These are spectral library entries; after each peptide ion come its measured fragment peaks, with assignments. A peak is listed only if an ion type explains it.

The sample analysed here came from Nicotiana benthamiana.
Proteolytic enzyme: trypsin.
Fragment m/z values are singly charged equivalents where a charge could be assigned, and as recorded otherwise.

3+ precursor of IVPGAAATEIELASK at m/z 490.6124
{102.055, 168} imm(E),{129.102, 162} y1-H2O,{130.086, 63} y1-NH3,{147.113, 145} y1,{155.081, 199} internal PG,{185.165, 999} a2,{213.160, 351} b2,{215.139, 76} internal EI-CO,{226.118, 302} internal PGA,{234.145, 193} y2,
{243.134, 85} internal EI,{297.155, 238} internal PGAA,{305.182, 168} y3,{368.193, 199} internal PGAAA,{418.266, 213} y4,{529.298, 63} y5-H2O,{547.309, 327} y5,{660.393, 335} y6,{789.435, 117} y7,{890.483, 120} y8,
{961.520, 83} y9,{1032.556, 55} y10,{1142.605, 44} y12-H2O,{1160.616, 74} y12,{1239.658, 75} y13-H2O,{1257.670, 62} y13
Confidence: almost certain

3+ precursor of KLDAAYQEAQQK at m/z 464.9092
{101.071, 172} imm(Q),{102.055, 66} imm(E),{129.102, 374} y1-H2O,{130.086, 67} y1-NH3,{136.076, 999} imm(Y),{147.113, 106} y1,{200.103, 50} internal AQ,{257.161, 60} y2-H2O,{258.108, 65} internal QE,{258.145, 107} y2-NH3,
{275.171, 81} y2,{357.213, 39} b3,{385.219, 47} y3-H2O,{386.203, 91} y3-NH3,{428.250, 78} b4,{471.292, 96} a5,{474.267, 204} y4,{499.287, 465} b5,{585.300, 56} y5-H2O,{603.309, 287} y5,
{634.356, 57} a6,{662.351, 146} b6,{713.358, 74} y6-H2O,{714.341, 195} y6-NH3,{731.368, 64} y6
Confidence: almost certain

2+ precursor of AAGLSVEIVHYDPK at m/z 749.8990
{115.087, 59} a2,{129.102, 128} y1-H2O,{136.076, 95} imm(Y),{143.082, 90} b2,{147.113, 119} y1,{200.103, 328} b3,{226.155, 141} y2-H2O,{244.166, 999} y2,{258.144, 38} internal GLS,{285.192, 238} a4,
{313.187, 63} b4,{359.192, 39} y3,{382.208, 38} b5-H2O,{400.219, 44} b5,{416.156, 130} internal HYD,{515.225, 82} internal VHYD,{522.256, 61} y4,{610.320, 33} b7-H2O,{659.315, 156} y5,{758.385, 102} y6,
{871.468, 113} y7,{977.542, 60} b10,{1000.510, 276} y8,{1099.579, 162} y9,{1140.606, 33} b11,{1186.611, 367} y10,{1255.632, 382} b12,{1356.716, 51} y12
Confidence: almost certain

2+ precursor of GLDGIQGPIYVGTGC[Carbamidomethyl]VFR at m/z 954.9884
{101.071, 67} imm(Q),{136.076, 66} imm(Y),{143.118, 161} a2,{171.113, 181} b2,{175.119, 67} y1,{258.145, 68} a3,{286.139, 186} b3,{322.187, 53} y2,{343.161, 298} b4,{428.250, 327} a5,
{456.245, 132} b5,{638.307, 83} y5,{739.355, 61} y6,{796.376, 606} y7,{895.445, 335} y8,{1058.509, 414} y9,{1268.644, 617} y11,{1325.666, 999} y12,{1435.713, 78} y13-H2O,{1436.698, 190} y13-NH3,
{1453.725, 477} y13
Confidence: almost certain